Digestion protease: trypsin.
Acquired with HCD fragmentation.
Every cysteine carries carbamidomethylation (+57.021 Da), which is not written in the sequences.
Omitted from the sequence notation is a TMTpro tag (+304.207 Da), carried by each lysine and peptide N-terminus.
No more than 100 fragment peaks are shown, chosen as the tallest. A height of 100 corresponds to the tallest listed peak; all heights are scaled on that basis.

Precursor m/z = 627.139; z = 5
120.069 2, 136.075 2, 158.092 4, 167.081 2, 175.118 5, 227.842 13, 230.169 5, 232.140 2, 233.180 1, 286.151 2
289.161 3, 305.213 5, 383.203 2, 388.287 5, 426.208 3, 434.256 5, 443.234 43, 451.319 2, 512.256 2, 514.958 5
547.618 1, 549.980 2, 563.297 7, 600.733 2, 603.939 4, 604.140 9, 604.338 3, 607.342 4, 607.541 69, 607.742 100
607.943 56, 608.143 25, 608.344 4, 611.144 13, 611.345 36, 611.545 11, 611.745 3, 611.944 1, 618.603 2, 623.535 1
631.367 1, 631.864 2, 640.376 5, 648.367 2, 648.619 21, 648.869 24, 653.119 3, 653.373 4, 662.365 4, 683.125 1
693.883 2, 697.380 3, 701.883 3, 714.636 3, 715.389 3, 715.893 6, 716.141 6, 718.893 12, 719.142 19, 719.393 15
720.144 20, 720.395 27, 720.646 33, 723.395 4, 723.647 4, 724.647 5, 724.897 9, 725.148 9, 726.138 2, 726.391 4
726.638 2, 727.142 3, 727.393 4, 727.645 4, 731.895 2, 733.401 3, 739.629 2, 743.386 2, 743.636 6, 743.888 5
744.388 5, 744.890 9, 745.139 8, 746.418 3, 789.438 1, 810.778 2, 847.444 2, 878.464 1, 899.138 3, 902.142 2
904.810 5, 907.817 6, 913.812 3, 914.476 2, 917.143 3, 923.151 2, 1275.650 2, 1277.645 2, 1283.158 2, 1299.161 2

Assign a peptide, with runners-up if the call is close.
EEVANKPDRAEIEKS[+79.9663]PGGGR, 0.99

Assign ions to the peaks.
158.092 = y1-NH3, 175.118 = y1, 232.140 = y2, 289.161 = y3, 305.213 = cleaved tag, 426.208 = y5-NH3, 434.256 = b1, 443.234 = y5, 512.256 = y6-H3PO4, 547.618 = y12 3+, 549.980 = b9 3+, 563.297 = b2, 607.541 = precursor-H3PO4 5+, 607.742 = precursor-H3PO4 5+ M+1, 607.943 = precursor-H3PO4 5+ M+2, 608.143 = precursor-H3PO4 5+ M+3, 623.535 = precursor-H2O 5+, 631.367 = b6-H2O 2+, 631.864 = b6-NH3 2+, 640.376 = b6 2+, 662.365 = b3, 693.883 = y11-H3PO4 2+, 697.380 = b13 3+, 715.389 = b4-H2O, 733.401 = b4, 746.418 = b8 2+, 847.444 = b5